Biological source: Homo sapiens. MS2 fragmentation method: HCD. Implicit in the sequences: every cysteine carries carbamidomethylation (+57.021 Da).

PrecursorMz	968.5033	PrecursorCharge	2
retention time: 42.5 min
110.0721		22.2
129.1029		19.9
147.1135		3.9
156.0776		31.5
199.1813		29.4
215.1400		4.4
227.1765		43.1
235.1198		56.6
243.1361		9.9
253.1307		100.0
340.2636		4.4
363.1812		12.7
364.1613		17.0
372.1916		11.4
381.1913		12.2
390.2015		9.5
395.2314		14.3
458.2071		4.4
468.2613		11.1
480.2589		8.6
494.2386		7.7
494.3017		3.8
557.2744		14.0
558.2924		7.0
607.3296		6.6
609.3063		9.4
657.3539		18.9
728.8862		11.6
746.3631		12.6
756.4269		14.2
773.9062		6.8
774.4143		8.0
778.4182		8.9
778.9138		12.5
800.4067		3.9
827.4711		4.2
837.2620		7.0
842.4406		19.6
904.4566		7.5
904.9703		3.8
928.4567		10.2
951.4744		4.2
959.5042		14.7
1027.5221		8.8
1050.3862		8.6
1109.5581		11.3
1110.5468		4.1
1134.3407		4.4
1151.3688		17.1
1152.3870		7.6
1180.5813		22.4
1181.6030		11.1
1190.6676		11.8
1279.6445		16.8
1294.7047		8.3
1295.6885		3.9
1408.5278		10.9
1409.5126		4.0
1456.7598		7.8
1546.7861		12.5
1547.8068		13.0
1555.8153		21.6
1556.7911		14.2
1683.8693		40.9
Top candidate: KSSSPAVVASYLHEVQPH - high
Modifications: none
Calculated mass: 1934.9850 Da
Error: +3.6 ppm
Cleavages seen: 12 of 17
From protein: KN motif and ankyrin repeat domain-containing protein 4 (KANK4, Q5T7N3)
Position in protein: 791-808
Precursor neutral mass: 1934.992 Da
Residues whose order the peaks leave open: P5-A6, S10-L12
Fragment ions: immonium H = 110.0721 | y(1) = 156.0776 | y(2)-H2O = 235.1198 | y(2) = 253.1307 | y(3)-H2O = 363.1812 | y(3)-NH3 = 364.1613 | b(4)-H2O = 372.1916 | y(3) = 381.1913 | b(4) = 390.2015 | y(4) = 480.2589 | internal-HEVQ = 494.2386 | b(6) = 558.2924 | y(5) = 609.3063 | b(7) = 657.3539 | b(14)^2 = 728.8862 | y(6) = 746.3631 | b(8) = 756.4269 | y(14)^2 = 773.9062 | y(14)^2 iso1 = 774.4143 | b(15)^2 = 778.4182 | b(15)^2 iso1 = 778.9138 | b(9) = 827.4711 | b(16)^2 = 842.4406 | y(17)^2 = 904.4566 | p-H2O^2 = 959.5042 | y(9) = 1109.5581 | y(10) = 1180.5813 | b(12) = 1190.6676 | y(11) = 1279.6445 | b(14) = 1456.7598 | y(14) = 1546.7861 | b(15) = 1555.8153 | b(16) = 1683.8693